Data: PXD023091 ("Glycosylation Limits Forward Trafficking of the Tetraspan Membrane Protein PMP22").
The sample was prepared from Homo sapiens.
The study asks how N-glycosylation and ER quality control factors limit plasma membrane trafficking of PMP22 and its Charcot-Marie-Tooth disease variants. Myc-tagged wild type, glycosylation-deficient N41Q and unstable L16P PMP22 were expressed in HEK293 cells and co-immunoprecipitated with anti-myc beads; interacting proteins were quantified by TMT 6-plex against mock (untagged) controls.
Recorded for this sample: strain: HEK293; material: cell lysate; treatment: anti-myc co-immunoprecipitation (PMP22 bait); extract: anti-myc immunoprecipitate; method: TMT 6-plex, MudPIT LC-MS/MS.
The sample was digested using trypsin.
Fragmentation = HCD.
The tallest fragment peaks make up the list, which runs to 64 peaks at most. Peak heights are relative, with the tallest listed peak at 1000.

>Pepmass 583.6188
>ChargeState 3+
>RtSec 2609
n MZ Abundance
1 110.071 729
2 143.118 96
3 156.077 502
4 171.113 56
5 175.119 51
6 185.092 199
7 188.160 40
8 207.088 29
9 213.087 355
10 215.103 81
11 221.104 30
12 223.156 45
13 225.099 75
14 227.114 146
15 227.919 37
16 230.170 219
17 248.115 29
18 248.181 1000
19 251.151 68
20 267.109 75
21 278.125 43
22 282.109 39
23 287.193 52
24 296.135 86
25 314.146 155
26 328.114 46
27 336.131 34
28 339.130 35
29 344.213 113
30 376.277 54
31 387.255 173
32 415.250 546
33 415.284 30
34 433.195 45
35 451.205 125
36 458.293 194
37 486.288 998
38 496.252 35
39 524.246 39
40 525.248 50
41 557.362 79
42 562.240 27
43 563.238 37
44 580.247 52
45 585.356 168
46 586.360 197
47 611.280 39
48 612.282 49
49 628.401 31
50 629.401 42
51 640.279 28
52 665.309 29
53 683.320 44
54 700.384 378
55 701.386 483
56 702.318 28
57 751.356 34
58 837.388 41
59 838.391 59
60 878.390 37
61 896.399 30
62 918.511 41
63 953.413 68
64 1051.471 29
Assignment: [TMT6plex]-GGAAVDPDSGLEHSAH
Estimated probability: 0.99
Chemical formula: C70[13C]4H114N21[15N]O27 | Theoretical neutral mass: 1747.8328 Da | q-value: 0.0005 | Neutral mass: 1747.835 Da
Fragment ions: {"b(4)": 486.29, "imm H": 110.07, "b(3)": 415.25, "y(1)": 156.08, "b(6)": 700.38, "internal DP": 213.09, "whole tag": 230.17, "internal DP-CO": 185.09, "a(4)": 458.29, "a(3)": 387.26, "b(5)": 585.36, "y(3)": 314.15, "y(2)": 227.11, "y(4)": 451.21, "b(2)": 344.21, "internal AV-CO": 143.12, "y(3)-H2O": 296.14, "internal VD": 215.10, "a(5)": 557.36, "internal HS": 225.10, "internal EH": 267.11, "internal AV": 171.11, "b(1)": 287.19, "y(5)": 580.25, "internal DPD": 328.11, "y(4)-H2O": 433.20, "y(8)": 837.39, "internal HS-H2O": 207.09, "y(5)-H2O": 562.24}